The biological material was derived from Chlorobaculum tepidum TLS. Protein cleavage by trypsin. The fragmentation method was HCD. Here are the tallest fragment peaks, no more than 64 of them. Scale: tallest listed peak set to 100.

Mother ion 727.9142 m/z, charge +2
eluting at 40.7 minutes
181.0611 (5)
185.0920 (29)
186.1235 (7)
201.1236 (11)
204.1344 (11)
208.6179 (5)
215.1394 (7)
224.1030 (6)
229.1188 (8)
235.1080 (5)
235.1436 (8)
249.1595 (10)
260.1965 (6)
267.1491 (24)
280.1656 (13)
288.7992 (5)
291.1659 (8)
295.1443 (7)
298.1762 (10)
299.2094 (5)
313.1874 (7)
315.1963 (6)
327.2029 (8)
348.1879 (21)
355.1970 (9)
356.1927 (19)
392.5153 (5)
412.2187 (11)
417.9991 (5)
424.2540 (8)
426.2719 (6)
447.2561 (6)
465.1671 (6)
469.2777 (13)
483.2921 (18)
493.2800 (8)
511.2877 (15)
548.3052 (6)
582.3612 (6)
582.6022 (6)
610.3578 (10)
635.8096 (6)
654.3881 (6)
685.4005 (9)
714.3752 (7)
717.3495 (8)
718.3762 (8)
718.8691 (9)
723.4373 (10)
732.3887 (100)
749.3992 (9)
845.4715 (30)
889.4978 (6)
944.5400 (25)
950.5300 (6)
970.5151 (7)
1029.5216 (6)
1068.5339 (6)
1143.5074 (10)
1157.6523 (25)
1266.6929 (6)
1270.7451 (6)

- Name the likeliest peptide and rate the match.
  1. PSLGGVVIPSTVGSGK 0.99

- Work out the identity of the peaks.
  b2 = 185.0920, y2-H2O = 186.1235, internal-SL = 201.1236, y2 = 204.1344, b3-H2O = 280.1656, y3 = 291.1659, b3 = 298.1762, internal-GGVV = 313.1874, a4 = 327.2029, y4 = 348.1879, b4 = 355.1970, b5 = 412.2187, y5 = 447.2561, a6 = 483.2921, b6-H2O = 493.2800, b6 = 511.2877, y6 = 548.3052, a7 = 582.3612, b7 = 610.3578, y8-H2O = 714.3752, b8 = 723.4373, y8 = 732.3887, y9 = 845.4715, y10 = 944.5400, y13 = 1157.6523, y14 = 1270.7451

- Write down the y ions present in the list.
  y2, y3, y4, y5, y6, y8, y9, y10, y13 and y14.

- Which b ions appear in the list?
  b2, b3, b4, b5, b6, b7 and b8.

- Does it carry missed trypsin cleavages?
  It has none.

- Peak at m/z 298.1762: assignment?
  Ion b3 is the peak at m/z 298.1762: the first 3 residues (PSL), charge 1+.